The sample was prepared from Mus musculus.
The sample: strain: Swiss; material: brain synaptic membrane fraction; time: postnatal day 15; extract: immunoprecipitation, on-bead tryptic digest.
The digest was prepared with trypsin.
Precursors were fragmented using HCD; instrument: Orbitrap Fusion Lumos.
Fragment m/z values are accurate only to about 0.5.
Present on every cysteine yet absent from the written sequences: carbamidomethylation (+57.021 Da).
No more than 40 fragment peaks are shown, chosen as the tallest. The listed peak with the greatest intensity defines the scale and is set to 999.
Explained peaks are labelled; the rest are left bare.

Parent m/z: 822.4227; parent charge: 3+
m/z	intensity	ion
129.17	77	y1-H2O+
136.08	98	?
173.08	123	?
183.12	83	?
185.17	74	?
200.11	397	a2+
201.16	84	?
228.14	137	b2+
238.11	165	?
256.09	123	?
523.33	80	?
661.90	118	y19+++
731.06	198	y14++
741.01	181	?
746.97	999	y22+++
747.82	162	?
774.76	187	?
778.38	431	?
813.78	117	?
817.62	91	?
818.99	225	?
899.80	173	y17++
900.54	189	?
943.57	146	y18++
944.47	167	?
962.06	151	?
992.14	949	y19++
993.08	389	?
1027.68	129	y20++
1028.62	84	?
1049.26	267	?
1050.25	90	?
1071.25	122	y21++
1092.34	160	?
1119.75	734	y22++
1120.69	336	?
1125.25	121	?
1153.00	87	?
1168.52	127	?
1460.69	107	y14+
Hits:
#1 NLPSAPSPLQPSPETQVSDKTGSK: good
Molecular formula: C105H173N29O39
Monoisotopic mass: 2464.2445 Da
Mass error: +0.7 ppm
Matched intensity: 49%
Bonds covered: 7 of 23
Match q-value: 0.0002
Residues whose order the peaks leave open: N1-L2, P8-Q10, P11-K24